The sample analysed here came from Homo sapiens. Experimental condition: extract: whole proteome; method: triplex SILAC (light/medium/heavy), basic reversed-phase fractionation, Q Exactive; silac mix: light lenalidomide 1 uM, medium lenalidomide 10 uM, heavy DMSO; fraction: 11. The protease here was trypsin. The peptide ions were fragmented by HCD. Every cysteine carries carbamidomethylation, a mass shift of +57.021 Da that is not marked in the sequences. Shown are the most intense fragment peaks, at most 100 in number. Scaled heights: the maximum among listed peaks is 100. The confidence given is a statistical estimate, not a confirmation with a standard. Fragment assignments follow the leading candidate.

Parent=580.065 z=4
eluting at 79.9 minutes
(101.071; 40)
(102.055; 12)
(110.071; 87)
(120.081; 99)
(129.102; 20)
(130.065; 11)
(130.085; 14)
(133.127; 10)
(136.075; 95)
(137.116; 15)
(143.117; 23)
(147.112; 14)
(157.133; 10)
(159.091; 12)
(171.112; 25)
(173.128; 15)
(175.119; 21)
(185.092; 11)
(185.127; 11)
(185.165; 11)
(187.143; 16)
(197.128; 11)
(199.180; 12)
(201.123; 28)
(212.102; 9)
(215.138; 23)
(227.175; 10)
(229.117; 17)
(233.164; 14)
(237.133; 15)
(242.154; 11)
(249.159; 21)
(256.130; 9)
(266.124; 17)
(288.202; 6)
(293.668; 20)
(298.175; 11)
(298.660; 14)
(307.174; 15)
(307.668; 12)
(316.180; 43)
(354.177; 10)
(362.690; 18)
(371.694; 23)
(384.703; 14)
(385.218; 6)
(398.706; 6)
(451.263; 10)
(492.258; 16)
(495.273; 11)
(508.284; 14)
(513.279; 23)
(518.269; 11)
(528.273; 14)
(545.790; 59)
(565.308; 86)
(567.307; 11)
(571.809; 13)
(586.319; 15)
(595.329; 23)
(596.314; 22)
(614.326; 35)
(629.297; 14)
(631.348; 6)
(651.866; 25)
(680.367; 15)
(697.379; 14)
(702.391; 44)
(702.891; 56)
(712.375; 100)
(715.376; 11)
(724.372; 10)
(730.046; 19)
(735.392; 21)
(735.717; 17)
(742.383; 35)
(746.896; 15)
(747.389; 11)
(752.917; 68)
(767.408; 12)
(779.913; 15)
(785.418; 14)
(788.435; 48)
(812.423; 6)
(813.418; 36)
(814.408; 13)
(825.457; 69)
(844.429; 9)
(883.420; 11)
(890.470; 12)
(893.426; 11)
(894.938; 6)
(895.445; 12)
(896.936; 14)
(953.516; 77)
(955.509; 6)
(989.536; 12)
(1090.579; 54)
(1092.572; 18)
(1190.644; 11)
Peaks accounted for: 712.375 y(6)+ | 120.081 imm F | 136.075 imm Y | 110.071 imm H | 565.308 y(5)+ | 953.516 y(8)+ | 825.457 y(7)+ | 752.917 y(13)++ | 545.790 y(9)++ | 702.891 y(12)++ 13C | 1090.579 y(9)+ | 788.435 y(14)++ | 702.391 y(12)++ | 101.071 imm Q | 813.418 b(7)+ | 742.383 b(6)+ | 614.326 b(5)+ | 201.123 a(2)+ | 651.866 y(11)++ | 371.694 b(6)++ | 595.329 y(10)++ | 513.279 b(4)+ | 215.138 TL internal | 596.314 b(5)-H2O+ | 175.119 y(1)+ | 735.392 y(19)+++ | 362.690 b(6)-H2O++ | 229.117 b(2)+ | 266.124 HQ internal | 187.143 TL-CO internal | 237.133 VH internal | 779.913 y(14)-NH3++ | 746.896 b(13)++ | 298.660 b(5)-H2O++ | 508.284 y(4)+ | 307.668 b(5)++ | 495.273 b(4)-H2O+ | 197.128 TL-H2O internal | 451.263 y(3)+ | 724.372 b(6)-H2O+ | 288.202 y(2)+ | 398.706 b(7)-NH3++ | 385.218 b(3)+
What it could be:
1) LDRQTQATTLVHQIFGGYLR | 99%
Modifications: none; Theoretical neutral mass: 2316.2339 Da; Explained intensity: 66%; Cleavages seen: 19 of 19; Species: Homo sapiens; Observed mass: 2316.231 Da; Residues whose order the peaks leave open: none